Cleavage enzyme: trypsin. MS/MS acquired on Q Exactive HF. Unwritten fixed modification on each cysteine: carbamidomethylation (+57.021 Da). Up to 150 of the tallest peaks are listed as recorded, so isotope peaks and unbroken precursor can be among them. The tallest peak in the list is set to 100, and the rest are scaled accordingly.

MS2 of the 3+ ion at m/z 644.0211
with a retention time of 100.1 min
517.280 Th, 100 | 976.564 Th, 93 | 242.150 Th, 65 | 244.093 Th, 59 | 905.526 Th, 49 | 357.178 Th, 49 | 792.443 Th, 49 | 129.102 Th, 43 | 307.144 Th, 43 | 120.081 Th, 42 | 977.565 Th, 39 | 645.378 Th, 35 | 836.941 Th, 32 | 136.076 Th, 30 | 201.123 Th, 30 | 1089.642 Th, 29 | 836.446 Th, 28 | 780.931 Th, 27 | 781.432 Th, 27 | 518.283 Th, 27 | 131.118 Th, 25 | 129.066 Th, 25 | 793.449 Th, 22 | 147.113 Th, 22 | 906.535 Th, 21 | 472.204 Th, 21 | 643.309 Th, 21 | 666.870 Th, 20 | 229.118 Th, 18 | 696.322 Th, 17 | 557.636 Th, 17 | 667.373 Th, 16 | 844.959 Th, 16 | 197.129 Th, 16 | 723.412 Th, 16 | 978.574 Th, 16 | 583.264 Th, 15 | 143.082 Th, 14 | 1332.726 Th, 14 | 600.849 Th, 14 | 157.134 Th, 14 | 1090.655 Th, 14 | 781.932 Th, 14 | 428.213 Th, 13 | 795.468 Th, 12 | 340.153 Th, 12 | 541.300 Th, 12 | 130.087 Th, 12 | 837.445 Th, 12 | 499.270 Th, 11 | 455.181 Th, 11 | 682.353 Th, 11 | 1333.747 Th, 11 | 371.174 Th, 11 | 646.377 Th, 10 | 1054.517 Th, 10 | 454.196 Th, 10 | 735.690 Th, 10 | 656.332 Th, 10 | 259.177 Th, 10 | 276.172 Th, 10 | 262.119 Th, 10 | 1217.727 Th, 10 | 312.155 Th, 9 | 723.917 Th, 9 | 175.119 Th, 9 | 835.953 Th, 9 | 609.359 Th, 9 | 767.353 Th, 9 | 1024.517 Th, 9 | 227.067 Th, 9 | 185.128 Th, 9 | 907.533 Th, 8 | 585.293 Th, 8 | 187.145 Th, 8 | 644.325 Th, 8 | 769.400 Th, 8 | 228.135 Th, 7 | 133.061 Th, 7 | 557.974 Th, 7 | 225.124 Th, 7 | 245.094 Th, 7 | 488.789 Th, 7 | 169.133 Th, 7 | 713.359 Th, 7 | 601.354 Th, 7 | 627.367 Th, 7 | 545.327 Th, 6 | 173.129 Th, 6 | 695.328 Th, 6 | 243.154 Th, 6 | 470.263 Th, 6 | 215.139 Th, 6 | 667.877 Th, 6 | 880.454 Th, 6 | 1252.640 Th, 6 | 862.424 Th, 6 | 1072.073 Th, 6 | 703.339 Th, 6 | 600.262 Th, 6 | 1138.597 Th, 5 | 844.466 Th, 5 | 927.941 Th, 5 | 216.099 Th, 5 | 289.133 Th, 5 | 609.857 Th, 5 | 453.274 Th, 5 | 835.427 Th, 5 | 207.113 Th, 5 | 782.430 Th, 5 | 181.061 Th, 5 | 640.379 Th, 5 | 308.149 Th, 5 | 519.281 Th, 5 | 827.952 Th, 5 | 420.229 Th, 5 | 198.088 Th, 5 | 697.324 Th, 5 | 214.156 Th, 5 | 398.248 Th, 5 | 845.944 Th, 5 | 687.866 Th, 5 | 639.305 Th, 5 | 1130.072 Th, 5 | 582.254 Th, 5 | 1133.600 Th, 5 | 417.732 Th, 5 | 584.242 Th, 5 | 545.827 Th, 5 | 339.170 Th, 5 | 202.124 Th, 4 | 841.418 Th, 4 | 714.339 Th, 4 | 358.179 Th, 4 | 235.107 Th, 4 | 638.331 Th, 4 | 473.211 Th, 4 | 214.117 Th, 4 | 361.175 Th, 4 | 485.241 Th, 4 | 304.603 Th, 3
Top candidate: GALQDIDQLALFKPLCK
Posterior probability: 0.99
Modified residues: only the fixed ones; Calculated mass: 1929.0394 Da; Error: +1.1 ppm; Intensity explained: 70%; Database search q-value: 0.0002; Observed mass: 1929.041 Da
Interpreted peaks: 120.081 immonium F, 129.066 b2, 129.102 y1-H2O, 130.087 y1-NH3, 147.113 y1, 157.134 int. AL-CO, 185.128 int. AL, 201.123 int. DI-CO, 202.124 int. DI-CO isotope, 214.156 a3, 216.099 int. QD-CO, 229.118 int. DI, 242.150 b3, 243.154 b3 isotope, 244.093 int. QD, 245.094 int. QD isotope, 276.172 int. FK, 289.133 y2-H2O, 307.144 y2, 308.149 y2 isotope, 357.178 int. LQD, 358.179 int. LQD isotope, 371.174 int. PLC, 420.229 y3, 428.213 int. ALQD, 453.274 y7 2+, 470.263 int. LQDI, 472.204 int. QDID, 473.211 int. QDID isotope, 485.241 b5, 488.789 y8 2+, 499.270 y4-H2O, 517.280 y4, 518.283 y4 isotope, 519.281 y4 2nd isotope, 545.327 y9 2+, 545.827 y9 2+ isotope, 600.849 y10-NH3 2+, 601.354 y10-NH3 2+ isotope, 609.359 y10 2+, 609.857 y10 2+ isotope, 666.870 y11 2+, 667.373 y11 2+ isotope, 667.877 y11 2+ 2nd isotope, 695.328 b7-H2O, 696.322 b7-NH3, 697.324 b7-NH3 isotope, 713.359 b7, 723.412 y12 2+, 723.917 y12 2+ isotope, 780.931 y13 2+, 781.432 y13 2+ isotope, 781.932 y13 2+ 2nd isotope, 782.430 y13 2+ 3rd isotope, 792.443 y6, 793.449 y6 isotope, 835.953 y14-H2O 2+, 836.446 y14-NH3 2+, 836.941 y14-NH3 2+ isotope, 837.445 y14-NH3 2+ 2nd isotope, 841.418 b8, 844.959 y14 2+, 905.526 y7, 906.535 y7 isotope, 907.533 y7 2nd isotope, 976.564 y8, 977.565 y8 isotope, 978.574 y8 2nd isotope, 1089.642 y9, 1090.655 y9 isotope, 1138.597 b11, 1217.727 y10, 1332.726 y11